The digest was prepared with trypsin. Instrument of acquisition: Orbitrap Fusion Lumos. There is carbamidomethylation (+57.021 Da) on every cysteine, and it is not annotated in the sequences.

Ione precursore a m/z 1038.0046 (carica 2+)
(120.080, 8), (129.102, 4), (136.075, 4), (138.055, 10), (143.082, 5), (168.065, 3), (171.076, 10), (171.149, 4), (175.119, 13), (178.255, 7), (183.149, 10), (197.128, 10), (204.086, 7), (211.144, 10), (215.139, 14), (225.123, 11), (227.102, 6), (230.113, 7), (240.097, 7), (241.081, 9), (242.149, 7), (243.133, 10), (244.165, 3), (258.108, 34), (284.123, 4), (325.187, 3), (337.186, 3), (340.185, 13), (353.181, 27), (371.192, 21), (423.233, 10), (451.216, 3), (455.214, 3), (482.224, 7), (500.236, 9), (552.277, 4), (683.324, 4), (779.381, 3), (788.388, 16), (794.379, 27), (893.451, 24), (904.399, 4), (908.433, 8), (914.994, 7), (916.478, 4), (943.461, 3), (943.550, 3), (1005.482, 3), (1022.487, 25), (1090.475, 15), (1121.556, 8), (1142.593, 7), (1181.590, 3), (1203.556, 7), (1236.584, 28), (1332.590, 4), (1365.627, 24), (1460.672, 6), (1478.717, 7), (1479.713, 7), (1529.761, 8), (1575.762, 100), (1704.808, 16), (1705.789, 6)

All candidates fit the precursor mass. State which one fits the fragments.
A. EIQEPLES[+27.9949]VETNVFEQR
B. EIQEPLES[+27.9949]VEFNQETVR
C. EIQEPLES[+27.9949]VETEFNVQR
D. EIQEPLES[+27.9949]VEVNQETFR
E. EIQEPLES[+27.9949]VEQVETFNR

Option D: EIQEPLES[+27.9949]VEVNQETFR. The b and y ions that match come to 14 for A, 14 for B, 14 for C, 17 for D and 14 for E.

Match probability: 0.90
Fragment annotation: {"175.119": "y1", "423.233": "y3", "552.277": "y4", "794.379": "y6", "893.451": "y7", "1022.487": "y8", "1121.556": "y9", "1236.584": "y10", "1365.627": "y11", "683.324": "y11++", "1478.717": "y12", "1575.762": "y13", "788.388": "y13++", "1704.808": "y14", "243.133": "b2", "371.192": "b3", "500.236": "b4", "779.381": "y13-H2O++", "908.433": "y15-NH3++", "225.123": "b2-H2O", "353.181": "b3-H2O", "482.224": "b4-H2O", "215.139": "a2", "183.149": "int(PL-CO)", "211.144": "int(PL)", "227.102": "int(EP)", "230.113": "int(QE-CO)", "240.097": "int(QE-H2O)", "242.149": "int(IQ)", "258.108": "int(QE)", "340.185": "int(EPL)", "455.214": "int(PLES[+27.9949])", "120.080": "imm F", "1479.713": "y12 isotope"}